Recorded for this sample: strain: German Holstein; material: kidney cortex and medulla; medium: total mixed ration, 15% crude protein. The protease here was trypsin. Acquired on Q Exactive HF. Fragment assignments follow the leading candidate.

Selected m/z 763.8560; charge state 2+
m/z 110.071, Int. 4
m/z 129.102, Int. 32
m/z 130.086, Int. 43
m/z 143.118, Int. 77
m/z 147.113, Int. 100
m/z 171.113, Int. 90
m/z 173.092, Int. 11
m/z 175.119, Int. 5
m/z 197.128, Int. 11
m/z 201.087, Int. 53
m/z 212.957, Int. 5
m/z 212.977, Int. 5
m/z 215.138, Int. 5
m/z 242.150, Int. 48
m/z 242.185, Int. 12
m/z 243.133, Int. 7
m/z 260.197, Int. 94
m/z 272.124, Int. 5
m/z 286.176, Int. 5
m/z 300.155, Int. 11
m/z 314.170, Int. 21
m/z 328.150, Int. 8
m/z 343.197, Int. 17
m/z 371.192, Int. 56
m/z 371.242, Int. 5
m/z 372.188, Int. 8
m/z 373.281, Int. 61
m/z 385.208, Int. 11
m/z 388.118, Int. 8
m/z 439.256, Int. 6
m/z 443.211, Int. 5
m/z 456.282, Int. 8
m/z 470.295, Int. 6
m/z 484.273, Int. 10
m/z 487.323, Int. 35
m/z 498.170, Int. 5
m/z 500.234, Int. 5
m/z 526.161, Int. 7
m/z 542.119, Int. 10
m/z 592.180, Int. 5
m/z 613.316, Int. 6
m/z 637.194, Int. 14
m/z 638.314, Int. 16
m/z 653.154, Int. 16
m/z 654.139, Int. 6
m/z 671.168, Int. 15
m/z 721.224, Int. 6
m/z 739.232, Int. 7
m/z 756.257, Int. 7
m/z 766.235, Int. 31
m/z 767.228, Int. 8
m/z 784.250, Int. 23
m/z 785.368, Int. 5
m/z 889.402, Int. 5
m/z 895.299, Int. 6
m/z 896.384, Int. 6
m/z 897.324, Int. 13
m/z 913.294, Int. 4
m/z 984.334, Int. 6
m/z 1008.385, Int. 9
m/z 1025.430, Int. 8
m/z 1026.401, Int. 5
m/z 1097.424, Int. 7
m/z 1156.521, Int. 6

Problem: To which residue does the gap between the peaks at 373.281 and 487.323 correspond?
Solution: Between the peaks lies a gap of 114.042, matching asparagine (N), for which the residue mass is 114.043.

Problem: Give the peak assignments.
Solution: 147.11 y(1) | 260.20 y(2) | 373.28 y(3) | 487.32 y(4) | 638.31 y(5) | 1156.52 y(9) | 171.11 b(2) | 242.15 b(3) | 371.19 b(4) | 484.27 b(5) | 613.32 b(6) | 889.40 b(8) | 129.10 y(1)-H2O | 130.09 y(1)-NH3 | 242.19 y(2)-H2O | 470.30 y(4)-NH3 | 896.38 y(7)-H2O | 1025.43 y(8)-H2O | 1026.40 y(8)-NH3 | 143.12 a(2) | 343.20 a(4) | 456.28 a(5) | 173.09 int AE-CO | 201.09 int AE | 215.14 int EI-CO | 243.13 int EI | 300.16 int VAE | 314.17 int AEI | 443.21 int AEIE | 526.16 int M[+15.9949]C[+47.9847]NI | 542.12 int EM[+15.9949]C[+47.9847]N

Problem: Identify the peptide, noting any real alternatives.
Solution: AVAEIEEM[+15.9949]C[+47.9847]NILK
Confidence: probable

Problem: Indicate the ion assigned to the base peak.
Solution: m/z: 147.113 | Ion: y(1) | Description: the last residue (K), charge 1+

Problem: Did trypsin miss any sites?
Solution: Missed cleavages: none.

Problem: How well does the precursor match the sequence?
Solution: Theoretical m/z = 763.8575, thus error = -1.9 ppm.